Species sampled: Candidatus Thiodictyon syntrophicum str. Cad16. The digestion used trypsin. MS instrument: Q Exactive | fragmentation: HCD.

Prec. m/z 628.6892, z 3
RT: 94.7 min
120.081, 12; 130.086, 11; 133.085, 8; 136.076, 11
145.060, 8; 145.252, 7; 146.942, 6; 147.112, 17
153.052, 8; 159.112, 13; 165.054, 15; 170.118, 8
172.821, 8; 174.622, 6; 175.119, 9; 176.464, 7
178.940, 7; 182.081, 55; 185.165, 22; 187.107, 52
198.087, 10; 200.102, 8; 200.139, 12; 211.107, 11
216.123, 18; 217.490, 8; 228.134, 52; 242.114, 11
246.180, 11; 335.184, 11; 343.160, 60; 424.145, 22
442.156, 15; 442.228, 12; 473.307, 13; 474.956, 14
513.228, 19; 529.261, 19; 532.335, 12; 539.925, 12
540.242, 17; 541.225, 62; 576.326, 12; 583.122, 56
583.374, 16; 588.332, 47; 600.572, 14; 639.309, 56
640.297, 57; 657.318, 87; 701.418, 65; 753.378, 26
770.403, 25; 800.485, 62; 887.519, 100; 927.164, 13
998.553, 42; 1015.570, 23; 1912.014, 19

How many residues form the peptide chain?
It has 18 residues.

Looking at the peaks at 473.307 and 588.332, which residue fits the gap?
That is a gap of 115.025, so it matches aspartate (D) (residue mass 115.027).

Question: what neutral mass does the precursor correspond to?
Neutral mass: 1883.046 Da; formula: (m/z − 1.00728) × 3.

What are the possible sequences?
QAGSDVVIVQSVIDNLVK
Probability correct: 99%

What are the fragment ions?
130.086 (y1-NH3), 145.060 (int. GS), 147.112 (y1), 159.112 (int. SV-CO), 187.107 (int. SV), 200.102 (b2), 200.139 (int. VQ-CO), 228.134 (int. VQ), 246.180 (y2), 343.160 (int. IDN), 442.156 (b5-NH3), 442.228 (int. VIDN), 473.307 (y4), 540.242 (b6-H2O), 541.225 (b6-NH3), 588.332 (y5), 639.309 (b7-H2O), 640.297 (b7-NH3), 657.318 (b7), 701.418 (y6), 753.378 (b8-NH3), 770.403 (b8), 800.485 (y7), 887.519 (y8), 998.553 (y9-NH3), 1015.570 (y9)